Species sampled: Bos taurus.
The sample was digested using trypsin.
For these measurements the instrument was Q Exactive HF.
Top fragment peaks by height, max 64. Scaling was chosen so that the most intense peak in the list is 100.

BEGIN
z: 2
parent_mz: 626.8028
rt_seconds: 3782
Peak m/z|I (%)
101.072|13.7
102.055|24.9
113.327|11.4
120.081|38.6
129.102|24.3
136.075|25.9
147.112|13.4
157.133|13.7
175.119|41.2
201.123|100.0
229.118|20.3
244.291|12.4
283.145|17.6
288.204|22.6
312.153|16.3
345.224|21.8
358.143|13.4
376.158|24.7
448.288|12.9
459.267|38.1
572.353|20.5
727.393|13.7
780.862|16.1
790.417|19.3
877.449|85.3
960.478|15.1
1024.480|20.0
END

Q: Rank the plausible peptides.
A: DLM[Oxidation]SW[Dioxidation]INGIR
Probability: 0.90
Lower-ranked matches: none

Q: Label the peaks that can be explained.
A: [(175.119, "y1"), (288.204, "y2"), (345.224, "y3"), (459.267, "y4"), (572.353, "y5"), (790.417, "y6"), (877.449, "y7"), (1024.480, "y8"), (229.118, "b2"), (376.158, "b3"), (312.153, "b3-CH4SO"), (358.143, "b3-H2O"), (201.123, "a2")]

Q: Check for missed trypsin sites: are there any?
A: None.

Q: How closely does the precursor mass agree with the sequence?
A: Calculation gives m/z 626.8032, hence an error of -0.6 ppm.

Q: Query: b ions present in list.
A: b2 and b3.